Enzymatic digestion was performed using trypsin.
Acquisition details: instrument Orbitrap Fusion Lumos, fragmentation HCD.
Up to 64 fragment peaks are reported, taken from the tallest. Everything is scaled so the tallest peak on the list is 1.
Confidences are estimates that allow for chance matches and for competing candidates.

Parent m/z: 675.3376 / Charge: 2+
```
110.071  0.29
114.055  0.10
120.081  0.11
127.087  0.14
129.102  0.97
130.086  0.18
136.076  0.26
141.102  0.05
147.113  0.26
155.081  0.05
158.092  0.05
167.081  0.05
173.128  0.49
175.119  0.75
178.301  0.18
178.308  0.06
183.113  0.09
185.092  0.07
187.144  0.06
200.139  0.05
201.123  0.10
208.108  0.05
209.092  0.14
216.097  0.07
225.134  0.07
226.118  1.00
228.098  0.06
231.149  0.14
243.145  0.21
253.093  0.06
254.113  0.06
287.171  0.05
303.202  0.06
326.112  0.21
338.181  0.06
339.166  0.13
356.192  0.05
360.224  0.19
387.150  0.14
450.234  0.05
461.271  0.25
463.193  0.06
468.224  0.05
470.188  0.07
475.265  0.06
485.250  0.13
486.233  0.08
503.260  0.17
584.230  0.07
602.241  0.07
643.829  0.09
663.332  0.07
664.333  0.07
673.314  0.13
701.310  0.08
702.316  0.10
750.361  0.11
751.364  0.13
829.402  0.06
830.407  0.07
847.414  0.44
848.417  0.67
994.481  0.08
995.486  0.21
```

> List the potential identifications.
* (+42.01)-ANKFPSSDTGGVK (0.99)

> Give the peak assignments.
  129.102 y1-H2O
  847.414 y9
  147.113 y1
  461.271 y5
  360.224 y4
  130.086 y1-NH3
  503.260 b4
  387.150 internal PSSD
  339.166 b3-NH3
  485.250 b4-H2O
  120.081 imm(F)
  750.361 y8
  114.055 b1
  994.481 y10
  486.233 b4-NH3
  663.332 y7
  216.097 internal TGG
  303.202 y3
  338.181 b3-H2O
  829.402 y9-H2O
  475.265 a4
  228.098 b2
  356.192 b3

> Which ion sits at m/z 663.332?
The annotation at m/z 663.332 is y7, which stands for the last 7 residues (SDTGGVK), charge 1+.